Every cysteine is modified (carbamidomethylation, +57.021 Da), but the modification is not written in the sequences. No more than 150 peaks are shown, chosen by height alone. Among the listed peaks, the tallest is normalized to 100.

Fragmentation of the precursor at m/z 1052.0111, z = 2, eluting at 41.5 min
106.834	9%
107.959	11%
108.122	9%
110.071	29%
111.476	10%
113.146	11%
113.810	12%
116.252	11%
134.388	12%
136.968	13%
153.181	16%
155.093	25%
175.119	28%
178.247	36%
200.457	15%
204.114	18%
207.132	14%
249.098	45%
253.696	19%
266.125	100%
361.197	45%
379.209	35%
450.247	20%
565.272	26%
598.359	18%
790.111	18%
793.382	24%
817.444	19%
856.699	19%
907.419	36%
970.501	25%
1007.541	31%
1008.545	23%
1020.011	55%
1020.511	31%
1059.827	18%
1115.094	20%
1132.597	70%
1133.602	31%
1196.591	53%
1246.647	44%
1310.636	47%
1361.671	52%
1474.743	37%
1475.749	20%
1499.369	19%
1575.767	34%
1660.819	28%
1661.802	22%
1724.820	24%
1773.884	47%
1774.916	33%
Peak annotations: y1 (175.119); y8 (970.501); y10 (1196.591); y11 (1310.636); y15 (1724.820); b2 (266.125); b3 (379.209); b4 (450.247); b5 (565.272); b7 (793.382); b8 (907.419); y10-CH4SO (1132.597); y11-CH4SO (1246.647); y12-CH4SO (1361.671); y13-CH4SO (1474.743); y15-CH4SO (1660.819); b2-NH3 (249.098); b3-H2O (361.197); p-CH4SO(2+) (1020.011); H immonium (110.071); p-CH4SO(2+)+i (1020.511); y10-CH4SO+i (1133.602); y13-CH4SO+i (1475.749)
Ranking: {"HQLADIDNPEAYSIM(+15.99)TLR": "highly likely, 90%"}
Chemical formula: C90H143N25O31S
Theoretical neutral mass: 2102.0103 Da
Error: -1.2 ppm
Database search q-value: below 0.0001
Measured neutral mass: 2102.008 Da
Stretches of unproven order: H1-Q2, I6-D7, P9-E10, A11-L17

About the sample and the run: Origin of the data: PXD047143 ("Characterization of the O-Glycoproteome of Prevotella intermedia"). The sample under study is from Prevotella intermedia ATCC 25611 = DSM 20706. Sample conditions: strain: ATCC 25611. Proteolysis: trypsin. Instrument of acquisition: Orbitrap Fusion Lumos.